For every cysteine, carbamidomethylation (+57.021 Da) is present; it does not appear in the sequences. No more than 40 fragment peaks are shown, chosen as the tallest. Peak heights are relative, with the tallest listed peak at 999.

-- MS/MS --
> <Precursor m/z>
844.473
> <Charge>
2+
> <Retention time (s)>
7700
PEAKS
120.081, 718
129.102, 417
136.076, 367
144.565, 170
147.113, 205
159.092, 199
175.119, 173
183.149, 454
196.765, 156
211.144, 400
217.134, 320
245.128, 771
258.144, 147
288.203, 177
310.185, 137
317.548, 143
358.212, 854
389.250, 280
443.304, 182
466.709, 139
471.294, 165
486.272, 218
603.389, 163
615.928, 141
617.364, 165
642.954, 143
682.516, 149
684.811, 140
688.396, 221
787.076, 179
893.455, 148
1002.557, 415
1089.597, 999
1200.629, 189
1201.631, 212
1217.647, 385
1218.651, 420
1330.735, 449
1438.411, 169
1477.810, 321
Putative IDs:
1. LPFLQSSNLALDTLR, probability 99%
PTMs: none | Calculated monoisotopic mass: 1686.9305 Da | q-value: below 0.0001
Fragment assignments:
1089.597: y(10)
358.212: b(3)
245.128: int(PF)
120.081: F immonium
183.149: a(2)
1330.735: y(12)
1218.651: y(11)+i
1002.557: y(9)
211.144: b(2)
1217.647: y(11)
1477.810: y(13)
217.134: int(PF-CO)
389.250: y(3)
688.396: y(6)
486.272: y(4)-H2O
1201.631: y(11)-NH3+i
1200.629: y(11)-NH3
443.304: a(4)
288.203: y(2)
175.119: y(1)
471.294: b(4)
617.364: y(5)

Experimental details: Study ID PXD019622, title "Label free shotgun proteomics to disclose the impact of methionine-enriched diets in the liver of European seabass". Sample origin: Dicentrarchus labrax. The sample: material: liver; time: 85 days of feeding. The peptides come from proteins digested with trypsin. Data were collected on Q Exactive.